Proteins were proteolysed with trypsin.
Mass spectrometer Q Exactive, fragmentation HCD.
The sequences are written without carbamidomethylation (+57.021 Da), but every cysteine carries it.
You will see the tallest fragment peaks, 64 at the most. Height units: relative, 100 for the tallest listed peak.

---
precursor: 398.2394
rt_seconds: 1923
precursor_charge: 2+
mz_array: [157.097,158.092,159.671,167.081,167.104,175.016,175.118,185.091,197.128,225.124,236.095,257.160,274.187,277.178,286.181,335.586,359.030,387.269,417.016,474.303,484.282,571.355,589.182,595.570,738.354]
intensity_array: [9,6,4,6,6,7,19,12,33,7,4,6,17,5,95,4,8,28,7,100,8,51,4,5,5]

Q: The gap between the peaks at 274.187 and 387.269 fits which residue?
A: Between the peaks lies a gap of 113.082, matching leucine or isoleucine (L/I), for which the residue mass is 113.084.

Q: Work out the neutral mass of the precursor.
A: From (m/z − 1.00728) × 2 we get 794.464 Da.

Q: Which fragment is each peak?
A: 175.118 is y1; 274.187 is y2; 387.269 is y3; 474.303 is y4; 571.355 is y5; 286.181 is y5²⁺; 225.124 is b2; 158.092 is y1-NH3; 257.160 is y2-NH3; 277.178 is y5-H2O²⁺; 197.128 is a2; 157.097 is int PS-CO; 167.081 is int PS-H2O; 185.091 is int PS

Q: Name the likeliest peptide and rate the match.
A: [-17.0265]-QLPSIVR
Certainty: confident
Other contenders: none

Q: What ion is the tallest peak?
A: m/z 474.303 is assigned as y4, that is, the last 4 residues (SIVR), charge 1+.

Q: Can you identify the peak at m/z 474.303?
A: m/z 474.303, ion y4, the last 4 residues (SIVR), charge 1+.

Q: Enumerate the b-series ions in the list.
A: b2.